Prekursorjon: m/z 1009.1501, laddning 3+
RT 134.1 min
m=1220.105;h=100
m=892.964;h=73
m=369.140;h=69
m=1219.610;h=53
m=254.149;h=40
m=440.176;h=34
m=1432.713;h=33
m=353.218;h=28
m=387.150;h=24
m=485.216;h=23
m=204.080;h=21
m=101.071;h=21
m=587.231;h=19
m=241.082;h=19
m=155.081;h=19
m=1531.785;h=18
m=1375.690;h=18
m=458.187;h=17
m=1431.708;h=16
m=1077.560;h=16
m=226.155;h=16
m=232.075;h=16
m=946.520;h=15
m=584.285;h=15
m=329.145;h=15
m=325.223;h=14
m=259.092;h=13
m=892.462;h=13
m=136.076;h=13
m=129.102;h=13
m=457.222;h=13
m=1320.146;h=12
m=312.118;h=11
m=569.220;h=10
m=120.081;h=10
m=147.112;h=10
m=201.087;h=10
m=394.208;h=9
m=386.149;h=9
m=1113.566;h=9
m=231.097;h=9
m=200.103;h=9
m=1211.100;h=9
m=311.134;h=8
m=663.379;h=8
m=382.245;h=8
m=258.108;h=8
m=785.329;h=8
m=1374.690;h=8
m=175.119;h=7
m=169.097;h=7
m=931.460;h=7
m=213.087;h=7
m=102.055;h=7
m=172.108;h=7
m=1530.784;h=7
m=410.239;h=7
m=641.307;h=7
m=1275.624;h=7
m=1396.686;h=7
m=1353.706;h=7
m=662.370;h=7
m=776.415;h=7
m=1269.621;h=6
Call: EEQAEPDGTEVADKTAYLMGLNSSDLLK via the M+1 peak
Est. probability: 0.90
Elemental formula: C128H206N32O50S | Theoretical neutral mass: 3023.4281 Da | Intensity explained: 49% | Backbone bonds with an ion: 11 of 27 | Protein: Myosin-3 (MYH3, P11055) | Residues: 371-398 | Order taken from the database: P6-D7, G8-A16, Y17-L18, G20-L21, S23-L27
Marked peaks: 101.071: Imm-Q, 102.055: a_1, 129.102: y_1-H2O, 136.076: Imm-Y, 147.112: y_1, 231.097: a_2, 241.082: b_2-H2O, 259.092: b_2, 311.134: internal-EQA-H2O, 329.145: internal-EQA, 369.140: b_3-H2O, 387.150: b_3, 440.176: b_4-H2O, 458.187: b_4, 569.220: b_5-H2O, 587.231: b_5, 662.370: y_6, 776.415: y_7, 946.520: y_9, 1077.560: y_10, 1113.566: y_21^2, 1211.100: y_23-NH3^2, 1219.610: y_23^2, 1220.105: y_23^2 isotope, 1275.624: y_24-NH3^2, 1353.706: y_12

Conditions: Taxon: Homo sapiens. Conditions of this sample: method: strong cation exchange fractionation; extract: strong cation exchange peptide fraction; fraction: SCX fraction 3. Enzyme used for proteolysis: trypsin. Fragmentation mode: HCD.